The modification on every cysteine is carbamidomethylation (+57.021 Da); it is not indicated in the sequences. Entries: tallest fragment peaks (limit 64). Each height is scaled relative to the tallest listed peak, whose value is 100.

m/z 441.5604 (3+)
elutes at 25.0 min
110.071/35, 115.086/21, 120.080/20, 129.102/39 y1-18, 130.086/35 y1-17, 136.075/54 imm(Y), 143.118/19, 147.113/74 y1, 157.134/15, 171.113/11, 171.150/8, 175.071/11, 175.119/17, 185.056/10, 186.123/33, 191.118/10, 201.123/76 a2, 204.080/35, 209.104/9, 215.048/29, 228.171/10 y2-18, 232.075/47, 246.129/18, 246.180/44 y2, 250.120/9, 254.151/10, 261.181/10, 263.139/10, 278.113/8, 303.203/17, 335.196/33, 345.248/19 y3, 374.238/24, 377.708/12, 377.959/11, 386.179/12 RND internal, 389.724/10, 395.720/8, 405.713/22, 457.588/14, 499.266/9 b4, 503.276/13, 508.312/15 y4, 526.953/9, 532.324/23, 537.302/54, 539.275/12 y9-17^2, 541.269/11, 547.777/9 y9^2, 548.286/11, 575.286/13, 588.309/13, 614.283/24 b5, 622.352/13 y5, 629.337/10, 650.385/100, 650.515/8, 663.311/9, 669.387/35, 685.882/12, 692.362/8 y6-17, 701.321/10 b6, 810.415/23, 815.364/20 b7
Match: DIRNDSNYVVK - 0.99
Formula: C56H91N17O20; Backbone bonds with an ion: 8 of 10; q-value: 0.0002; Protein match: Mast/stem cell growth factor receptor Kit (Kit, P05532); Species: Mus musculus; Order taken from the database: D1-I2, R3-N4

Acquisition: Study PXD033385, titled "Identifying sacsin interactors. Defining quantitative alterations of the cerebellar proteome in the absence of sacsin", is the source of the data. Species listed for the study: Homo sapiens and Mus musculus. Mouse cerebellum lysed in 8 M urea, in-solution trypsin digestion, label-free nLC-ESI-MS/MS on Orbitrap Exploris 480; sacsin immunoprecipitation eluates from differentiated SH-SY5Y cells analysed on Q Exactive HF. Conditions of this sample: strain: C57BL/6; material: cerebellum; genotype: wild type; extract: whole tissue lysate (8 M urea); method: Orbitrap Exploris 480. Digestion was done with trypsin. Note that fragmentation was by HCD.